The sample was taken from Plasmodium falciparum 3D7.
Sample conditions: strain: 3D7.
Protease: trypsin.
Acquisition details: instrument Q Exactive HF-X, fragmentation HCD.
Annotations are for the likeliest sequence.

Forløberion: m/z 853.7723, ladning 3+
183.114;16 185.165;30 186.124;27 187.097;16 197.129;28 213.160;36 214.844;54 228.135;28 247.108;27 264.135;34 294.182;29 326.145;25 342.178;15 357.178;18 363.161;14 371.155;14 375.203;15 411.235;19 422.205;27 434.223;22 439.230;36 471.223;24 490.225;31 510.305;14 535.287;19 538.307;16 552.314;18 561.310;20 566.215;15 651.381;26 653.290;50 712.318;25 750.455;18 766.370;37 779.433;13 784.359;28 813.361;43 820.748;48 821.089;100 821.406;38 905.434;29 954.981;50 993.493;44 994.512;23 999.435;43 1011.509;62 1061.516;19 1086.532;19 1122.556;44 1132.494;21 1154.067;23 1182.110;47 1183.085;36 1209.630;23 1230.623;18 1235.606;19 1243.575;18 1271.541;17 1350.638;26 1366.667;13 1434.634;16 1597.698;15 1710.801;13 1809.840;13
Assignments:
* 561.310 = y(5)
* 1061.516 = y(9)
* 1434.634 = y(12)
* 1597.698 = y(13)
* 1710.801 = y(14)
* 1809.840 = y(15)
* 905.434 = y(15)²⁺
* 954.981 = y(16)²⁺
* 1011.509 = y(17)²⁺
* 1182.110 = y(21)²⁺
* 1230.623 = y(22)²⁺
* 820.748 = y(22)³⁺
* 197.129 = b(2)
* 538.307 = b(6)
* 651.381 = b(7)
* 750.455 = b(8)
* 510.305 = a(6)
* 326.145 = int(PGGN)
* 342.178 = int(GGNI)
* 439.230 = int(PGGNI)
* 552.314 = int(PGGNIL)
* 821.089 = y(22)³⁺ M+1
Suggested sequence: VPGGNILVVLYDEEKEQDRGNSK
Est. probability: 90%
Formula: C110H179N31O39 | Explained intensity: 37% | Bonds covered: 10 of 22 | Protein match: Profilin (Pfn, Q8I2J4) | Organism: Plasmodium falciparum | Measured neutral mass: 2558.295 Da